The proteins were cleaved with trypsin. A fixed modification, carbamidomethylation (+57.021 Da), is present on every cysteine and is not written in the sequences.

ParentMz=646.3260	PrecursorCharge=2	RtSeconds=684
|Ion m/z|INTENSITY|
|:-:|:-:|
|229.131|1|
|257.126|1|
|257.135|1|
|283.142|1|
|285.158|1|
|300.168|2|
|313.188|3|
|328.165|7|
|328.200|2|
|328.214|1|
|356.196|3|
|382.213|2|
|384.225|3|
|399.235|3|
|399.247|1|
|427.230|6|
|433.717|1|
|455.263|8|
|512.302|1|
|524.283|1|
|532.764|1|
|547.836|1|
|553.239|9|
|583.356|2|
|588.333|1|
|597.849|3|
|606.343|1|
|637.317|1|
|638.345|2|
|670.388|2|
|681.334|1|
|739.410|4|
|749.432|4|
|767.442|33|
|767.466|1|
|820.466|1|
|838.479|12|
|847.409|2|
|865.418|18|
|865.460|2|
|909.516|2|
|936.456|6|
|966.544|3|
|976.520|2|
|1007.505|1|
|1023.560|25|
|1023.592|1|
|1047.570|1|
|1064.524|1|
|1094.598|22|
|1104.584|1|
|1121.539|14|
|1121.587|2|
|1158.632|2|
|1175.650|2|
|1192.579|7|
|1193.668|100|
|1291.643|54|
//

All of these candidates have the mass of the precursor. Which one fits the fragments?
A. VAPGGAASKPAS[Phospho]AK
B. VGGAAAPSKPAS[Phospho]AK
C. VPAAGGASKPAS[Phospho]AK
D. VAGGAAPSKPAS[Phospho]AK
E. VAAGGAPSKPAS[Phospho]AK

Result: D, VAGGAAPSKPAS[Phospho]AK. Matching the b and y ions to the spectrum gives 7 for A, 11 for B, 5 for C, 14 for D and 10 for E.

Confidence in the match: very strong, 99%
What each peak is: 257.126 -> int. AGGA, 285.158 -> b4+, 313.188 -> int. PSK, 328.200 -> a5+, 356.196 -> b5+, 384.225 -> y8-H3PO4++, 399.235 -> a6+, 427.230 -> b6+, 455.263 -> y5-H3PO4+, 524.283 -> b7+, 532.764 -> y11++, 553.239 -> y5+, 583.356 -> y6-H3PO4+, 637.317 -> parent-H2O++, 670.388 -> y7-H3PO4+, 681.334 -> y6+, 739.410 -> b9+, 767.442 -> y8-H3PO4+, 838.479 -> y9-H3PO4+, 847.409 -> y8-H2O+, 865.418 -> y8+, 909.516 -> y10-H3PO4+, 936.456 -> y9+, 966.544 -> y11-H3PO4+, 976.520 -> b12-H3PO4+, 1007.505 -> y10+, 1023.560 -> y12-H3PO4+, 1047.570 -> b13-H3PO4+, 1064.524 -> y11+, 1094.598 -> y13-H3PO4+, 1121.539 -> y12+, 1192.579 -> y13+, 1291.643 -> parent+